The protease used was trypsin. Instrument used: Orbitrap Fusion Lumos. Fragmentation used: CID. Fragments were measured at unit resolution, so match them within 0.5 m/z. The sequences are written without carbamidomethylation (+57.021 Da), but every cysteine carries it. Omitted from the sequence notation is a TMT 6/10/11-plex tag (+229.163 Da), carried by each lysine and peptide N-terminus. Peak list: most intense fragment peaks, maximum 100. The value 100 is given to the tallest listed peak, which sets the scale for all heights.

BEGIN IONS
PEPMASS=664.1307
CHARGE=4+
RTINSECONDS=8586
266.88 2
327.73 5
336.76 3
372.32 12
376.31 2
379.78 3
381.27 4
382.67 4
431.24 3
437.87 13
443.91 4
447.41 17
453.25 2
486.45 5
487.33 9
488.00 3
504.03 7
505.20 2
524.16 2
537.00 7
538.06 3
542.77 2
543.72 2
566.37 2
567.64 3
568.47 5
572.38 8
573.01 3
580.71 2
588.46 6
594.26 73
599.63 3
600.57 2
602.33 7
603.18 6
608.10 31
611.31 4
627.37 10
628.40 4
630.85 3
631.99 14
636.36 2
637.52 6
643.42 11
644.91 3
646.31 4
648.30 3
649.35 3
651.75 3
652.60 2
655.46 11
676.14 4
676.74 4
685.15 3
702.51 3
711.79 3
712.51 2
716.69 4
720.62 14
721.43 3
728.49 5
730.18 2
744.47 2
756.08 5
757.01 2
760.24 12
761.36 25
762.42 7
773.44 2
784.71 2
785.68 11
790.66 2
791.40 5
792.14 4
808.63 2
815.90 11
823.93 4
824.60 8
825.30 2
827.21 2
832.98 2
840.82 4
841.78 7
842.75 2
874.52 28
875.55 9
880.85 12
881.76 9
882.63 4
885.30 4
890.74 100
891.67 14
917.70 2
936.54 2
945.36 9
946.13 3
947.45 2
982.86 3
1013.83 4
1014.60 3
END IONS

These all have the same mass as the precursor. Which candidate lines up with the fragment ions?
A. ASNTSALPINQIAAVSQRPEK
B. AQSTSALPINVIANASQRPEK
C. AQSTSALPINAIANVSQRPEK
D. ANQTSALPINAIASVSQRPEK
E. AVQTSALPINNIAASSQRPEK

ASNTSALPINQIAAVSQRPEK, candidate A.

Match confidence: 99%
Assignments: 376.31 (y1) | 487.33 (y2-H2O or y6^2+) | 572.38 (y8^2+) | 594.26 (y14^3+) | 602.33 (y3) | 608.10 (y9^2+) | 631.99 (y15^3+) | 720.62 (b12^2+) | 761.36 (b6) | 762.42 (b6 M+1) | 785.68 (y12^2+) | 874.52 (b7) | 875.55 (b7 M+1) | 890.74 (y14^2+)